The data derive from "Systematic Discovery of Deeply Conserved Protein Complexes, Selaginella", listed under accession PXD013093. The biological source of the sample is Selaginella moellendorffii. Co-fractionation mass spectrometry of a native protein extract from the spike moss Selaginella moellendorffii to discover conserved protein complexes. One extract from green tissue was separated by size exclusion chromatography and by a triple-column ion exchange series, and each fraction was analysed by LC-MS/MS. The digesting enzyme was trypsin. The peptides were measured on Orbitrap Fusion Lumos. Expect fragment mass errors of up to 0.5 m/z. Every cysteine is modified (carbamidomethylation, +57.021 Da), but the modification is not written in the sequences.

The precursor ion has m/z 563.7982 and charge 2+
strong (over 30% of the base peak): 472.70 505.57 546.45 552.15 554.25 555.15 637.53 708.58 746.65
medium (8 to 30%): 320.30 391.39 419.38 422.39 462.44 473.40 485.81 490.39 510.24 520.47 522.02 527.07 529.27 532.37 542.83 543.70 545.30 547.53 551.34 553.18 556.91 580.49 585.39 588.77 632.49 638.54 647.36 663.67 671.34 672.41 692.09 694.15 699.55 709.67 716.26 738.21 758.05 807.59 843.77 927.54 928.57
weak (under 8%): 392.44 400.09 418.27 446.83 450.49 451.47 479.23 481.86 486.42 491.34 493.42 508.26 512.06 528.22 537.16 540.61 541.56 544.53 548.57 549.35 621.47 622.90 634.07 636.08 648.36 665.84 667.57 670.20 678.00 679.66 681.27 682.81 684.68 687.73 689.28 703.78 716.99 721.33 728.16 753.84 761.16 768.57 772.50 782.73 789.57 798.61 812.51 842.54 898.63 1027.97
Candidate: VGYVAGELYR (confidence 0.99)
Modifications: none
Calculated monoisotopic mass: 1125.5819 Da
Error: -0.0 ppm
Bond coverage: 5 of 9
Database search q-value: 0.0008
Precursor neutral mass: 1125.582 Da
Order taken from the database: V1-Y3, L8-R10
Annotation: {"320.30": "b3", "391.39": "a4", "419.38": "b4", "451.47": "y3", "462.44": "a5", "490.39": "b5", "491.34": "b5 M+1", "505.57": "y9-H2O++", "580.49": "y4", "637.53": "y5", "638.54": "y5 M+1", "708.58": "y6", "709.67": "y6 M+1", "807.59": "y7"}